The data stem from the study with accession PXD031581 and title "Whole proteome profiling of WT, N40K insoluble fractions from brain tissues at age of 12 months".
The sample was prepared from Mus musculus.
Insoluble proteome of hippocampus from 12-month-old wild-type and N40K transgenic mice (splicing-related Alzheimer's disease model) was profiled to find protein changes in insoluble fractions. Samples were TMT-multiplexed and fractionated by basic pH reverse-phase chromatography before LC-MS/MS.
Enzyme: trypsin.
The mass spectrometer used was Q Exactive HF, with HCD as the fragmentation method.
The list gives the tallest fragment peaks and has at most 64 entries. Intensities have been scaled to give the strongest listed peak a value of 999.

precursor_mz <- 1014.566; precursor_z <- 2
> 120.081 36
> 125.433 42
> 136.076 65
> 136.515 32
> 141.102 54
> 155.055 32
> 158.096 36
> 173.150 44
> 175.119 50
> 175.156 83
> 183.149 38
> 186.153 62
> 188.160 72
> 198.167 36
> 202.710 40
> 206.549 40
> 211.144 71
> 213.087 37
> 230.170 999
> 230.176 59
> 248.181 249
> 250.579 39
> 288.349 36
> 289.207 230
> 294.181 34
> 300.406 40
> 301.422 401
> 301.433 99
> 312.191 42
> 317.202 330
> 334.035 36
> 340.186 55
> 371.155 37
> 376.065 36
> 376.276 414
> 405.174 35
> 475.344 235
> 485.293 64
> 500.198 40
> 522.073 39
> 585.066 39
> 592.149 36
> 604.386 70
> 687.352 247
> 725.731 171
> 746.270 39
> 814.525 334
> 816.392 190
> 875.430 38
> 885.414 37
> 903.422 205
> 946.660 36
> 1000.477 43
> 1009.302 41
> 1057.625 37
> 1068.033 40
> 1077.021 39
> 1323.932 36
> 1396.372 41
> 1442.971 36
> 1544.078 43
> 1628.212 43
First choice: [TMT6plex]-SPASDESPLTPLEVK[TMT6plex] (prob. 99%)
PTMs: a TMT 6/10/11-plex tag on the N-terminus and a TMT 6/10/11-plex tag on K15
Chemical formula: C84[13C]8H152N18[15N]2O30
Monoisotopic mass: 2027.1192 Da
Intensity explained: 58%
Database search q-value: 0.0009
Taxon: Mus musculus
Residues whose order the peaks leave open: P2-A3, S4-D5, L9-T10, P11-L12
Annotation:
mz,ion
230.170,intact tag
376.276,y1
814.525,y5
317.202,b1
687.352,b5
475.344,y2
289.207,a1
903.422,b7
816.392,b6
604.386,y3
485.293,b3
340.186,int(PLE)
1000.477,b8
312.191,int(PLT)
500.198,int(PASDE)
875.430,a7
885.414,b7-H2O
371.155,int(PASD)
294.181,int(PLT-H2O)